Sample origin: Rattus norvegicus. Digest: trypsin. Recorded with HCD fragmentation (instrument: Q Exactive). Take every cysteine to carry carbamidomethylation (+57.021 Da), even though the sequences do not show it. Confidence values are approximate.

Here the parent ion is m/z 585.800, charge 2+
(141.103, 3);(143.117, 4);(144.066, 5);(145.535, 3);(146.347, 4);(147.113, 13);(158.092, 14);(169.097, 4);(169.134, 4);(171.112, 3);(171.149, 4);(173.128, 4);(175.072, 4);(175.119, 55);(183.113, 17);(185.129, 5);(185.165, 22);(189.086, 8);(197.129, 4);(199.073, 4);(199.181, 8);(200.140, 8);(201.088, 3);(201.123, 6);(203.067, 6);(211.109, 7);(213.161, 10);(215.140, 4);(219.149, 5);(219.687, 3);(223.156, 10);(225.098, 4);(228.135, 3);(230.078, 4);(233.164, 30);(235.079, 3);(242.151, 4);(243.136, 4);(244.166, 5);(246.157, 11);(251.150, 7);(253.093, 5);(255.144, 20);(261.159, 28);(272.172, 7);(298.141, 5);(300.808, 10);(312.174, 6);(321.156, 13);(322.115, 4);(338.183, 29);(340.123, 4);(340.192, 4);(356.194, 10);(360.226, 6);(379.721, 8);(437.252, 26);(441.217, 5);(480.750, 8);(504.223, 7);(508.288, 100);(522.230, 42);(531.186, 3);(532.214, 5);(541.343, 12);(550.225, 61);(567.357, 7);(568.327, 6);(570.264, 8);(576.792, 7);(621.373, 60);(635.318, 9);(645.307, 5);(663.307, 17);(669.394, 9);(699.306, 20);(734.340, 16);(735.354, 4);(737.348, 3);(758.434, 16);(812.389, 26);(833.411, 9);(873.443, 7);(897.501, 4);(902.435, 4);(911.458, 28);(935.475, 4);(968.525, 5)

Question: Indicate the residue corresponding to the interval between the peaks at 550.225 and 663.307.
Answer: Subtraction gives 113.082, which matches the residue mass of leucine or isoleucine (L/I) (113.084).

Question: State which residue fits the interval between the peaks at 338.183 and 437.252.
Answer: A difference of 99.069 is observed; it matches valine (V), residue mass 99.068.

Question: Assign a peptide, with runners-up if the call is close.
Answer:
#1 (pyro)-QVSDHIAVYR	very high

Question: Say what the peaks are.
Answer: int. AV-28 (143.117), y(1)-17 (158.092), int. AV (171.112), int. SD-28 (175.072), y(1) (175.119), a(2) (183.113), int. IA (185.129), int. SD (203.067), b(2) (211.109), int. HI-28 (223.156), int. DH-28 (225.098), int. HI (251.150), int. DH (253.093), b(3) (298.141), y(2)-17 (321.156), int. SDH-18 (322.115), y(2) (338.183), int. SDH (340.123), y(6)^2 (379.721), y(3) (437.252), y(8)^2 (480.750), y(4) (508.288), a(5) (522.230), b(5)-18 (532.214), b(5) (550.225), parent-18^2 (576.792), y(5) (621.373), a(6) (635.318), b(6)-18 (645.307), b(6) (663.307), b(7) (734.340), y(6) (758.434), b(8) (833.411)
Another precursor seems to contribute: LFVLEEEHR [z=2] - b(2) (261.159), b(3) (360.226), y(4) (570.264), y(5) (699.306), y(6) (812.389), y(7) (911.458)